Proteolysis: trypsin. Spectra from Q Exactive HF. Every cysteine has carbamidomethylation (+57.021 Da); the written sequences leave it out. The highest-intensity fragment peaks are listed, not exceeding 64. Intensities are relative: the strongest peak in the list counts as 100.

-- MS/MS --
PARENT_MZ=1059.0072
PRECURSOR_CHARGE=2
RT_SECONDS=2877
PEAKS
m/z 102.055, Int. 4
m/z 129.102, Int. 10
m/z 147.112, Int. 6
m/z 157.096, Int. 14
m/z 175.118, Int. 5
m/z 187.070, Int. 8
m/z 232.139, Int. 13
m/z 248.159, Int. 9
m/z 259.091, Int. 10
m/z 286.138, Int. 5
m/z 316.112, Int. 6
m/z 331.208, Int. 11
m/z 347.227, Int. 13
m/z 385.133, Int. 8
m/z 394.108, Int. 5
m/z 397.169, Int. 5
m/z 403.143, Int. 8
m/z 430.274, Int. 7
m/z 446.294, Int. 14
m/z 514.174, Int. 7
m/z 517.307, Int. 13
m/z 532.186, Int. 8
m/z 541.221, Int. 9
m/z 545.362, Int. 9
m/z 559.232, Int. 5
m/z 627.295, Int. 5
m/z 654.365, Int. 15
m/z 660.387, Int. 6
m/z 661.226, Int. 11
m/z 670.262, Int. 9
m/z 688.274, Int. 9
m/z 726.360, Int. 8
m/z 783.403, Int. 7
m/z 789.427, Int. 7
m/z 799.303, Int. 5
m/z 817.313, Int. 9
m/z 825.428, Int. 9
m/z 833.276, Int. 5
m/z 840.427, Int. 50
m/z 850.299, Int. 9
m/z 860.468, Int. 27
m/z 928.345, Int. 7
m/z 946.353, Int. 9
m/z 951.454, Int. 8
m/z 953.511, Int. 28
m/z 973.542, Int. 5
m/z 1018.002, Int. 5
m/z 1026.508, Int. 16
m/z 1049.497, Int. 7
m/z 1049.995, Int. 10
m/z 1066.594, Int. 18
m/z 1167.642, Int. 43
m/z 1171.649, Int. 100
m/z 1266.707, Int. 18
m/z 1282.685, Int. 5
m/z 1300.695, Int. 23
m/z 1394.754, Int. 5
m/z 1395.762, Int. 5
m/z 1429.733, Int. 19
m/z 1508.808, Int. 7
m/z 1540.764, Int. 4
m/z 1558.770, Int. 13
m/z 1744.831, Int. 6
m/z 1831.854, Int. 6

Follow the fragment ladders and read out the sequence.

Neutral mass 2116.000 Da (precursor m/z 1059.0072, 2+).

y series | from C-terminus | start H2O + H+ (19.018):
y1 147.112: +128.094 = K
y2 248.159: +101.047 = T
y3 347.227: +99.068 = V
y4 446.294: +99.067 = V
y5 545.362: +99.068 = V
y6 660.387: +115.025 = D
y7 789.427: +129.040 = E
y8 860.468: +71.041 = A
y9 973.542: +113.074 = L/I
y11 1171.649: +198.107 = a gap, perhaps P + T
y12 1300.695: +129.046 = E
y13 1429.733: +129.038 = E
y14 1558.770: +129.037 = E
y 1744.831: +186.061 = a gap, perhaps W, or A + D, or E + G
y 1831.854: +87.023 = S
Gap from the last y ion to MH+: 285.15 = a gap, perhaps E + R, or V + W

b ions, from the N-terminus, starting at a proton (1.007):
b 157.096: +156.089 = a gap, perhaps R, or G + V
b 286.138: +129.042 = E
b 559.232: +273.094 = a gap, perhaps S + W
b 688.274: +129.042 = E
b 817.313: +129.039 = E
b 946.353: +129.040 = E

That gives <gap 156.089>ES<gap 186.061>EEE<gap 198.107>LAEDVVVTK; these steps do not settle the rest. Read L as L or I.

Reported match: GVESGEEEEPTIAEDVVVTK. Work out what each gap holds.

GV weighs 156.090, for the gap of 156.089.
GE weighs 186.064, for the gap of 186.061.
PT weighs 198.100, for the gap of 198.107.
The peptide's calculated mass is 2116.006 Da.

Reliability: 99%
Peak labels: y11 = 1171.649 | y8 = 860.468 | y12 = 1300.695 | y13 = 1429.733 | b2 = 157.096 | y4 = 446.294 | y14 = 1558.770 | y3 = 347.227 | a2 = 129.102 | prec-H2O(2+) = 1049.995 | int EE = 259.091 | y2 = 248.159 | b7-H2O = 670.262 | b8 = 817.313 | y5 = 545.362 | b7 = 688.274 | b9 = 946.353 | b6-H2O = 541.221 | int GE = 187.070 | int ESGE = 403.143 | y7 = 789.427 | b9-H2O = 928.345 | y16 = 1744.831 | y6 = 660.387 | y17 = 1831.854 | int GEE = 316.112 | y1 = 147.112 | int PTIAED = 627.295 | y9 = 973.542 | b8-H2O = 799.303 | y12-H2O = 1282.685 | b3 = 286.138 | b6 = 559.232 | imm. E = 102.055 | y14-H2O = 1540.764